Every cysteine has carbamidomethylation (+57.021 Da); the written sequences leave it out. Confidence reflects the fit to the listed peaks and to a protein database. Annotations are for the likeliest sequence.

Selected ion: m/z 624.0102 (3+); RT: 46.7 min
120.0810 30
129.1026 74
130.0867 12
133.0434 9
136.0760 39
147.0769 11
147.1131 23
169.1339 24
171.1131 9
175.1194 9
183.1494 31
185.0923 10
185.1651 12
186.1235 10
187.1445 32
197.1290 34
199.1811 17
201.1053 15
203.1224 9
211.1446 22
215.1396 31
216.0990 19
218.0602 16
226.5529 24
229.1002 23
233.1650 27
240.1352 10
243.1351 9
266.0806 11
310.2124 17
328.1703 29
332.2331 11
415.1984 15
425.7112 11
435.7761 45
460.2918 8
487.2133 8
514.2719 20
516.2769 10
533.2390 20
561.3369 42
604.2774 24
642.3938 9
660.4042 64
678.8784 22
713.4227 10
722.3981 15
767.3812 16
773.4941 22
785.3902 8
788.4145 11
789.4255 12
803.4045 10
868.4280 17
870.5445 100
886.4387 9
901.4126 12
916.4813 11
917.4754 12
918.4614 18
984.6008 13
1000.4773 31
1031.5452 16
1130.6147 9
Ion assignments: {"147.11": "y1 +K", "332.23": "y3 +GK", "460.29": "y4 +Q", "561.34": "y5 +T", "660.40": "y6 +V", "773.49": "y7 +L", "870.54": "y8 +P", "435.78": "y8++", "984.60": "y9 +N", "678.88": "y13++", "722.40": "y14++ +S", "197.13": "b2 +VP", "328.17": "b3 +M", "514.27": "b5 +VS", "785.39": "b8 +PSS", "886.44": "b9 +T", "1000.48": "b10 +N", "129.10": "y1-H2O", "130.09": "y1-NH3", "642.39": "y6-H2O", "767.38": "b8-H2O", "868.43": "b9-H2O", "169.13": "a2", "183.15": "internal PL-CO", "185.09": "internal SP", "186.12": "internal GK", "201.11": "internal PM-CO", "211.14": "internal PL", "216.10": "internal TN", "229.10": "internal PM", "310.21": "internal PLV", "487.21": "internal PSSTN"}
Putative peptide: VPMVSPSSTNPLVTQGKK
Match probability: 0.98
Modified residues: none
Formula: C81H140N22O26S
Precursor mass error: +3.1 ppm
Explained intensity: 61%
Backbone bonds with an ion: 13 of 17
Protein match: Amino acid/amide ABC transporter substrate-binding protein, HAAT family (Ferpe_1498, H9UDH4)
Taxon: Fervidobacterium pennivorans
Neutral mass: 1869.009 Da
Order taken from the database: V1-P2, P6-S8, G16-K17

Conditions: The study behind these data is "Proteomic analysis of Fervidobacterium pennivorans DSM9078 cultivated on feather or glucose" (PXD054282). The biological material was derived from Fervidobacterium pennivorans DSM 9078. Recorded for this sample: strain: DSM 9078; genome: CP003260. Protein digestion was performed with trypsin. MS used: Orbitrap Exploris 480.